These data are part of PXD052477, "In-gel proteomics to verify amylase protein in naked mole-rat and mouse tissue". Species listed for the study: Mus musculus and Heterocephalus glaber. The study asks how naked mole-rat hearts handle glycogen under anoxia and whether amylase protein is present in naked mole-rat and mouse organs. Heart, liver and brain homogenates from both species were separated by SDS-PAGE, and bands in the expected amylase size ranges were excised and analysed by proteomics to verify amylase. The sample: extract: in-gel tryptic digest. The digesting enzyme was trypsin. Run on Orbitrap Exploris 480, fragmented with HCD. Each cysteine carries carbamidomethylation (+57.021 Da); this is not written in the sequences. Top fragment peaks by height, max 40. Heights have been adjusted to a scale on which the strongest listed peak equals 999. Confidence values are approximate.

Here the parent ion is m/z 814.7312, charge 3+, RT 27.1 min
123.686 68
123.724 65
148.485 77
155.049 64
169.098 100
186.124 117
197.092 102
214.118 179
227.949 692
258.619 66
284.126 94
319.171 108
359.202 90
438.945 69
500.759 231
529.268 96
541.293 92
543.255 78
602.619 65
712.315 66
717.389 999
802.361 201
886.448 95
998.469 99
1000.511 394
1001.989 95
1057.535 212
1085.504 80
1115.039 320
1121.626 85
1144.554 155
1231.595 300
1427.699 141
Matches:
1. VNPESSGKTDPVSSGPGEPTSLGSR	0.90
Monoisotopic mass: 2441.1670 Da | Error: +1.9 ppm | Bond coverage: 10 of 24 | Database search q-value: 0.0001 | Protein: G protein-regulated inducer of neurite outgrowth 1 isoform X1 (Gprin1, A0AAX6NT99) | Location: 482-506 | Taxon: Heterocephalus glaber
Annotation: y3 = 319.17, y7 = 717.39, y7^2 = 359.20, y10 = 1000.51, y10^2 = 500.76, y11 = 1057.54, y11^2 = 529.27, y12 = 1144.55, y13 = 1231.60, y15 = 1427.70, y18^2 = 886.45, y21^2 = 1001.99, y23^2 = 1115.04, b2 = 214.12, b2-NH3 = 197.09, a2 = 186.12, internal PGE = 284.13